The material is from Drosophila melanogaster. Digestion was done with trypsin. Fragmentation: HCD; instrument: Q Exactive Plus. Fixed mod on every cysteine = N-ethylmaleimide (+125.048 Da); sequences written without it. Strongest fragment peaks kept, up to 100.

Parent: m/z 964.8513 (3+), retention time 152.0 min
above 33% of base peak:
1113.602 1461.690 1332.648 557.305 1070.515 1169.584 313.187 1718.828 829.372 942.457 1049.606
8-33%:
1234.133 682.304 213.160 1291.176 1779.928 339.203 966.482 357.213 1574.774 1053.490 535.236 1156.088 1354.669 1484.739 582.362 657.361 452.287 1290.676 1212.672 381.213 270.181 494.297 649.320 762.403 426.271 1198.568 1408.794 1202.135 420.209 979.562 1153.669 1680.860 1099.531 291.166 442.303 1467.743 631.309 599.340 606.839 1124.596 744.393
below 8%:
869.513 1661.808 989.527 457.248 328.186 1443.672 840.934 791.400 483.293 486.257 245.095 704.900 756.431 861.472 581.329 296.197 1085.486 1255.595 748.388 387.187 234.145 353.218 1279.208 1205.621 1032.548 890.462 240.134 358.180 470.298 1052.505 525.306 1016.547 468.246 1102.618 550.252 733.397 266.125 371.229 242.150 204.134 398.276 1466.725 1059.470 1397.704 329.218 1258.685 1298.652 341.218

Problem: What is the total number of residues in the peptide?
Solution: Peptide length = 26 residues.

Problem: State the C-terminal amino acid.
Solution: K (lysine).

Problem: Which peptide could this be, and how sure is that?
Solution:
1) LAQLGVITYGHEDSPVVPM[+15.9949]LVYLFSK [confident]

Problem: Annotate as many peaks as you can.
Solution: 234.15 y(2); 270.18 int. LGV; 296.20 int. PVV; 313.19 b(3); 358.18 int. PM[+15.9949]L; 371.23 int. GVIT; 381.21 y(3); 398.28 a(4); 426.27 b(4); 457.25 int. VPM[+15.9949]L; 483.29 b(5); 494.30 y(4); 525.31 y(9)-64^2+; 557.31 y(9)^2+; 582.36 b(6); 606.84 y(10)^2+; 657.36 y(5); 704.90 y(12)^2+; 733.40 int. PM[+15.9949]LVYL; 756.43 y(6); 791.40 b(15)^2+; 840.93 b(16)^2+; 869.51 y(7); 890.46 b(17)^2+; 1016.55 y(8); 1049.61 y(9)-64; 1113.60 y(9); 1156.09 y(20)^2+; 1202.14 y(22)-64^2+; 1205.62 y(21)^2+; 1212.67 y(10); 1234.13 y(22)^2+; 1290.68 y(23)^2+; 1291.18 y(23)^2+ M+1; 1397.70 b(13); 1408.79 y(12); 1466.73 b(14)-18; 1484.74 b(14); 1680.86 b(16); 1779.93 b(17)

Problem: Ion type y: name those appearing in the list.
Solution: y2, y3, y4, y5, y6, y7, y8, y9, y10, y12, y20, y21, y22 and y23.

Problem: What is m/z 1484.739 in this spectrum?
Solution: m/z 1484.739 is due to b(14), that is, the first 14 residues (LAQLGVITYGHEDS), charge 1+.

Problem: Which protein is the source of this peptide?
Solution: serine C-palmitoyltransferase (lace, Q9U912), residues 499 to 524.

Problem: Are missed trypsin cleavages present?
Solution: None were missed.